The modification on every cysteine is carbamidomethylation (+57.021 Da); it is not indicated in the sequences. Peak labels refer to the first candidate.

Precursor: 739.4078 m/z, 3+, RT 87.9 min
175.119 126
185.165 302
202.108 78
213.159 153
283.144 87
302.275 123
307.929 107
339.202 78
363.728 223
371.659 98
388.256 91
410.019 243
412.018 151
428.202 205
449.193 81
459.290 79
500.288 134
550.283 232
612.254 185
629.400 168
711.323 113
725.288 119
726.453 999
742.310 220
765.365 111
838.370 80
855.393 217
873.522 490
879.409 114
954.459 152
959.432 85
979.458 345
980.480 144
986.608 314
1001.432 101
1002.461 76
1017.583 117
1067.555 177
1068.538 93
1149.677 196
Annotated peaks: 388.26 is y4; 459.29 is y5; 629.40 is y7; 726.45 is y8; 363.73 is y8(2+); 873.52 is y9; 986.61 is y10; 1149.68 is y11; 213.16 is b2; 954.46 is b9; 1067.56 is b10; 185.17 is a2; 339.20 is PGLA internal
First choice: VLPSNQSNNLYIFPGLALGAK (confidence 0.90)
PTMs: none | Formula: C102H162N26O29 | Calculated monoisotopic mass: 2215.2001 Da | Mass error: +0.7 ppm | Bonds covered: 9 of 20 | Source protein: Malic enzyme NAD-binding domain-containing protein (Esi_0061_0053, D8LQY2) | Order taken from the database: V1-L2, P3-N9, G15-L16, L18-K21

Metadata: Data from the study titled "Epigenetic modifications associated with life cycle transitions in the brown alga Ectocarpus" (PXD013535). The sample derives from Ectocarpus siliculosus. Conditions of this sample: strain: Ec32; material: histones from isolated nuclei; extract: acid-extracted histones, SDS-PAGE gel band, protease digest. The proteins underwent trypsin digestion. Which instrument and fragmentation? Q Exactive HF-X and HCD.